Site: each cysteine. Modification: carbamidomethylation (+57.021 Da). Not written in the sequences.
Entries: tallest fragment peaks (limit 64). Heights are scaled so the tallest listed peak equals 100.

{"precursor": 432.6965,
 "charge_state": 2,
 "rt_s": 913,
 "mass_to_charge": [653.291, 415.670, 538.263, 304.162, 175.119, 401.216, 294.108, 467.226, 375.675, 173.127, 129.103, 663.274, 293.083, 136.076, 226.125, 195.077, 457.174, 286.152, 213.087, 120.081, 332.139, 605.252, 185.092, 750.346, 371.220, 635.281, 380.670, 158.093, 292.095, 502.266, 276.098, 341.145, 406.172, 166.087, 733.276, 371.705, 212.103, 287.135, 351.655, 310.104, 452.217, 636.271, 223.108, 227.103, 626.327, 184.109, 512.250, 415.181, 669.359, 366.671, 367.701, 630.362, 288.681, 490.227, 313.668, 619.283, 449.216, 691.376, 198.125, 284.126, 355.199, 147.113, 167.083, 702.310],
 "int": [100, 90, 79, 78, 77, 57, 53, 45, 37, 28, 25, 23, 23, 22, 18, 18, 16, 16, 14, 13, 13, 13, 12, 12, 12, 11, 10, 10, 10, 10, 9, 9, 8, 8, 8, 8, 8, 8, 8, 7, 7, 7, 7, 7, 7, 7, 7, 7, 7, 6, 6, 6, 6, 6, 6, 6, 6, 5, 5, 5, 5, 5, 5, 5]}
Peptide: NPDAYER - almost certain
Elemental formula: C36H53N11O14
Calculated monoisotopic mass: 863.3773 Da
Precursor mass error: +1.3 ppm
Intensity explained: 49%
Bonds covered: 6 of 6
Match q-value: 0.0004
Protein: Glucose-6-phosphate 1-dehydrogenase (zwf, Q578Q7)
Position in protein: 417-423
Protein's organism: Brucella abortus
Residues whose order the peaks leave open: none
Peak labels:
175.119: y1 +R
304.162: y2 +E
467.226: y3 +Y
538.263: y4 +A
653.291: y5 +D
750.346: y6 +P
375.675: y6++
212.103: b2 +NP
158.093: y1-NH3
286.152: y2-H2O
287.135: y2-NH3
449.216: y3-H2O
635.281: y5-H2O
366.671: y6-H2O++
195.077: b2-NH3
310.104: b3-NH3
184.109: a2
185.092: int. PD-CO
213.087: int. PD
284.126: int. PDA
136.076: imm Y

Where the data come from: Organism(s): Brucella abortus. Brucella abortus was exposed for 3 h to seven single stresses (serum, nutrient starvation, acid/heat/salt/osmotic, peroxide/nitric oxide, oxygen deficiency, iron limitation, polymyxin B) and a combined multi-stress, then compared with a control grown in tryptic soy broth. Label-free proteomics quantified the proteome changes, with two biological and two technical replicates per condition. Cells were washed, sonicated in lysis buffer, then proteins were reduced, alkylated and trypsin-digested in solution. Nano-LC C18, 195 min gradient, Q Exactive HF, data-dependent top-15 HCD, label-free quantification with Proteome Discoverer/SEQUEST. The sample: strain: 104-M; material: cells. enzyme=trypsin.